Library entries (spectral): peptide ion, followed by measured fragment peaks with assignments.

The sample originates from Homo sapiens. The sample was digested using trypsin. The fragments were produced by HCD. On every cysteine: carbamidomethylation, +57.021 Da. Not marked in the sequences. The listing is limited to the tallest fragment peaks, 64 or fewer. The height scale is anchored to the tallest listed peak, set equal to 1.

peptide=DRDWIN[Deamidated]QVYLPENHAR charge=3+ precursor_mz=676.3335
119.050|0.02
120.082|0.04
129.066|0.02
130.066|0.02
133.062|0.03
136.077|0.21 (immonium Y)
159.092|0.02 (immonium W)
175.120|0.09 (y1)
191.119|0.02
198.089|0.02
199.109|0.03 (int. PE-CO)
227.103|0.03 (int. PE)
235.146|0.03 (int. VY-CO)
244.094|0.08 (int. N[Deamidated]Q)
246.158|0.04 (y2)
249.162|0.04
252.111|0.02 (int. NH)
255.111|0.02 (b2-NH3)
263.140|0.03 (int. VY)
272.137|0.02 (b2)
323.119|0.10
341.151|0.02 (int. PEN)
362.183|0.07 (y6^2)
383.219|0.04 (y3)
387.163|0.04 (b3)
478.206|0.02 (int. PENH)
480.237|0.03 (y4-NH3)
497.261|0.22 (y4)
532.220|0.01
549.245|0.04 (int. PENHA)
567.262|0.01
573.245|0.07 (b4)
608.290|0.01 (y5-H2O)
626.306|0.08 (y5)
658.331|0.06 (a5)
662.345|0.12
663.345|0.14
686.331|0.22 (b5)
688.345|0.03
689.296|0.02
704.345|0.02
705.347|0.02 (y6-H2O)
706.332|0.08 (y6-NH3)
723.358|1.00 (y6)
774.376|0.02
791.387|0.03
792.393|0.04
801.357|0.19 (b6)
814.391|0.02
816.336|0.02
819.414|0.02 (y7-NH3)
836.442|0.16 (y7)
912.402|0.02
929.418|0.25 (b7)
982.482|0.02 (y8-NH3)
983.487|0.02 (y8-NH3 M+1)
999.508|0.17 (y8)
1028.485|0.18 (b8)
1030.482|0.03
1098.575|0.04 (y9)
1132.514|0.03
1163.556|0.03 (a9)
1191.545|0.06 (b9)
1304.630|0.02 (b10)
Conf.: good